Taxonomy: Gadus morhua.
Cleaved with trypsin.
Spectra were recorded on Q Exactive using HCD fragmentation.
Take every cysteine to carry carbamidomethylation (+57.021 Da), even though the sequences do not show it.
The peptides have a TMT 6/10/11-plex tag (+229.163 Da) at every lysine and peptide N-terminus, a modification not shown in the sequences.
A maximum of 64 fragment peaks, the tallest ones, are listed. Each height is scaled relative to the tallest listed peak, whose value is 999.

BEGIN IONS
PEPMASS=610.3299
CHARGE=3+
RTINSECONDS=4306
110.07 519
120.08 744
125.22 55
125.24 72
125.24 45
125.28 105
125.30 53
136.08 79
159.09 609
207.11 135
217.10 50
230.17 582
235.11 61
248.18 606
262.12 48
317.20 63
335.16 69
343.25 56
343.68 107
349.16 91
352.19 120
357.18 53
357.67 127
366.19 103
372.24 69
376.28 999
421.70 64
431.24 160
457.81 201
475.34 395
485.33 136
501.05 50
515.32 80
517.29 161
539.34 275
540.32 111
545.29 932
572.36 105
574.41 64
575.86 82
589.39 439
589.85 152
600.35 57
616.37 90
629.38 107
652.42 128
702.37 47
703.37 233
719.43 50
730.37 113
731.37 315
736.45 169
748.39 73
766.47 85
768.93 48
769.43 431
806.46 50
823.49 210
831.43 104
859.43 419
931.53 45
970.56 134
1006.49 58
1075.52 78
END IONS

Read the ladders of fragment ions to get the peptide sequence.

The precursor is at m/z 610.3299, its charge is 3+, and its neutral mass is 1827.968 Da.

The y series is read from the C-terminus and starts from water plus a proton (19.018):
y1 376.28: +357.26 = K(+229.16)
y2 475.34: +99.06 = V
y3 589.39: +114.05 = N
y4 736.45: +147.06 = F
y5 823.49: +87.04 = S
y6 970.56: +147.07 = F
How far from the last y ion to MH+? 858.42 = a gap (residues unknown)

b fragments, read from the N-terminus, starting with one proton (1.007):
b1 317.20: +316.19 = S with the terminal +229.16
b2 431.24: +114.04 = N
b3 545.29: +114.05 = N
b4 731.37: +186.08 = W
b5 859.43: +128.06 = Q
b6 1006.49: +147.06 = F

Peptide match SNNWQFSFNVK; calc. mass 1827.967 Da.

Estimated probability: 0.99
Ions assigned: 376.28 is y(1), 545.29 is b(3), 120.08 is Imm-F, 159.09 is Imm-W, 230.17 is tag ion, 589.39 is y(3), 859.43 is b(5), 475.34 is y(2), 731.37 is b(4), 703.37 is a(4), 823.49 is y(5), 736.45 is y(4), 517.29 is a(3), 431.24 is b(2), 207.11 is int. FS-28, 970.56 is y(6), 572.36 is y(3)-17, 831.43 is a(5), 1075.52 is b(7)-18, 317.20 is b(1), 235.11 is int. FS, 1006.49 is b(6), 806.46 is y(5)-17, 217.10 is int. FS-18, 719.43 is y(4)-17, 262.12 is int. FN